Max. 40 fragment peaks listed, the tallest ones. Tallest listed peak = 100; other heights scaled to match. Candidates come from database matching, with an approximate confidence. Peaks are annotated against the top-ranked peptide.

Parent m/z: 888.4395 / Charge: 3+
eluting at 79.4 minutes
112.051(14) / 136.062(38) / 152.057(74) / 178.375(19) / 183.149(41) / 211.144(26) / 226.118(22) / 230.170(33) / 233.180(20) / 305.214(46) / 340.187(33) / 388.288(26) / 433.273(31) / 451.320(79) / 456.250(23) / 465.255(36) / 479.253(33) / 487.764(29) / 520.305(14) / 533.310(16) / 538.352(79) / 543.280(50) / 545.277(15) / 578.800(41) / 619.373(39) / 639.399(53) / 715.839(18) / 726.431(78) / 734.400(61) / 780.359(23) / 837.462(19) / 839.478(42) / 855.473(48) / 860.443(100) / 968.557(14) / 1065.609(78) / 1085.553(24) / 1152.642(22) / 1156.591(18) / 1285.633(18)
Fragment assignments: b_6-H3PO4 (860.443), y_2 (538.352), y_1 (451.320), y_4 (726.431), y_7 (1065.609), b_4 (734.400), y_3 (639.399), y_5 (855.473), intact tag (305.214), int PL-CO (183.149), b_3 (619.373), int PLE (340.187), b_1 (433.273), int PL (211.144), b_8-H3PO4 (1085.553), y_8 (1152.642), int PQ (226.118), y_5-H2O (837.462), b_9-H3PO4 (1156.591), b_10-H3PO4 (1285.633), y_7(2+) (533.310), b_2 (520.305), y_6 (968.557)
Sequence: [TMTpro]-QSVDGS[Phospho]PQAEQSPLESTSK[TMTpro] (prob. 0.99)
Molecular formula: C96[13C]14H182N25[15N]4O44P
Theoretical neutral mass: 2662.2984 Da
Error: -0.7 ppm
Matched intensity: 64%
Bonds covered: 12 of 18
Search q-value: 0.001
Source protein: Zinc finger C3HC-type protein 1 (Zc3hc1, Q80YV2)
Taxon: Mus musculus
Neutral mass: 2662.297 Da
Peptide ends: one end was not made by the enzyme

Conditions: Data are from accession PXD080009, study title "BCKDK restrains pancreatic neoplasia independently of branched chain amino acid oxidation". Sample species: Mus musculus. Conditions of this sample: material: pancreas tissue; extract: phosphopeptide enrichment (Fe-NTA). Enzymatic digestion was performed using trypsin. The instrument in this experiment was Orbitrap Fusion Lumos; ions were fragmented by HCD.